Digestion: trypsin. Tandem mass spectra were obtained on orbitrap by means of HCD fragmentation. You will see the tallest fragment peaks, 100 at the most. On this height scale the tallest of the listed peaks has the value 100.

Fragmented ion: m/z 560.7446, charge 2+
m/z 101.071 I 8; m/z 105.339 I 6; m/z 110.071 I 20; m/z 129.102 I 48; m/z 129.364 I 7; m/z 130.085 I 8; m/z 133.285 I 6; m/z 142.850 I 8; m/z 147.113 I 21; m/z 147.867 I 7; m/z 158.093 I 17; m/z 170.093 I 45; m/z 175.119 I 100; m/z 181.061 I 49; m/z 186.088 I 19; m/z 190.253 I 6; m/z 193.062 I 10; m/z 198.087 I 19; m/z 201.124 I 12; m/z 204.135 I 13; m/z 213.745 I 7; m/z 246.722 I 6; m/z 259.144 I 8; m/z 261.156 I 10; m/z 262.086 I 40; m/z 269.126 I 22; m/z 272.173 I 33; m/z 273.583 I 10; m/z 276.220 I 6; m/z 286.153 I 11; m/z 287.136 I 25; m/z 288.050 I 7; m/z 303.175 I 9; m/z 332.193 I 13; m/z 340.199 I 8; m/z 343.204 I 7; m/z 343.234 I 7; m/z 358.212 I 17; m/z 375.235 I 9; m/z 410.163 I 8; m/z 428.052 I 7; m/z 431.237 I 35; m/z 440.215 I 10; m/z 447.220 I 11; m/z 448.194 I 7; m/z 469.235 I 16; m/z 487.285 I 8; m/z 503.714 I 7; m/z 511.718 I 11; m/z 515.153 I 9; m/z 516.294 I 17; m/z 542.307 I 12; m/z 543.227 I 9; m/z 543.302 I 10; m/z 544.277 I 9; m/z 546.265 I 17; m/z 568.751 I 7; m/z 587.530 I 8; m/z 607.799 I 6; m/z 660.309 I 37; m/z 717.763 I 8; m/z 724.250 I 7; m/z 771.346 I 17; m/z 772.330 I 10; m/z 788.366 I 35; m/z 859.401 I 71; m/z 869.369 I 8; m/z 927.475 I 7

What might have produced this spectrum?
1. NM(ox)AQNDQQR - 99%

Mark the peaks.
mz,ion
175.119,y1
303.175,y2
431.237,y3
546.265,y4
660.309,y5
788.366,y6
859.401,y7
262.086,b2
158.093,y1-17
286.153,y2-17
771.346,y6-17
198.087,b2-64
269.126,b3-64
101.071,imm Q

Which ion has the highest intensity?
What appears at m/z 175.119 is y1, namely the last residue (R), charge 1+.

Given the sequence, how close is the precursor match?
The computed m/z is 560.7436; the error is therefore +1.7 ppm.

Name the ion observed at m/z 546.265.
You are looking at y4 at m/z 546.265, which corresponds to the last 4 residues (DQQR), charge 1+.